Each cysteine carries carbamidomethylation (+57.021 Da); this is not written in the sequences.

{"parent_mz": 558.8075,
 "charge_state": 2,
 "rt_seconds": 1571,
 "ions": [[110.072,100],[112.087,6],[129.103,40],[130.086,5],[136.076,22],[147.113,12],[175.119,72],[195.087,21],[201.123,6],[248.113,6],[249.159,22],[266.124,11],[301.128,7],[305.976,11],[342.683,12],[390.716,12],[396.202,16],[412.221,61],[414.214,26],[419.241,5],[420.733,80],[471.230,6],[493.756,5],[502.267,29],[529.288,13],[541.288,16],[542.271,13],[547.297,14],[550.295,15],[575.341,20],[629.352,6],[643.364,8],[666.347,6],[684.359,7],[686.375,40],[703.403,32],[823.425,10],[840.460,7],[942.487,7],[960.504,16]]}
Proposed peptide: LYHGAPFRR [0.99]
Theoretical neutral mass: 1115.5988 Da | Precursor error: +1.4 ppm | Explained intensity: 77% | Backbone bonds with an ion: 6 of 8 | Protein: Guanidino acid hydrolase, mitochondrial (AGMAT, Q9BSE5) | Residues: 199-207 | Organism: Homo sapiens | Precursor neutral mass: 1115.600 Da
Peak assignments: 110.072 is Imm-H | 112.087 is Imm-R-NH3 | 136.076 is Imm-Y | 175.119 is y1 | 195.087 is int HG | 249.159 is a2 | 266.124 is int HGA | 301.128 is int YH | 396.202 is b3-H2O | 412.221 is y7-NH3²⁺ | 414.214 is b3 | 420.733 is y7²⁺ | 471.230 is b4 | 493.756 is y8-NH3²⁺ | 502.267 is y8²⁺ | 542.271 is b5 | 550.295 is parent-NH3²⁺ | 575.341 is y4 | 629.352 is y5-NH3 | 686.375 is y6-NH3 | 703.403 is y6 | 823.425 is y7-NH3 | 840.460 is y7 | 942.487 is b8

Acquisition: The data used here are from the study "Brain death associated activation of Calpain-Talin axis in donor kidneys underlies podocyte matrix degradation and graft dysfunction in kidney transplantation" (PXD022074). Biological source: Homo sapiens. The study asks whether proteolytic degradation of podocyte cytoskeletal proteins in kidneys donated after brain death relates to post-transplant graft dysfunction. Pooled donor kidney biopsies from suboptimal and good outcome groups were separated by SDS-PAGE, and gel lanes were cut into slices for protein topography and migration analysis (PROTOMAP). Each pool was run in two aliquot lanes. The sample: run type: fraction series; material: kidney cortex biopsy, pooled; fraction: gel slice 16. Protein cleavage by trypsin. The mass spectrometer used for acquisition was Q Exactive HF.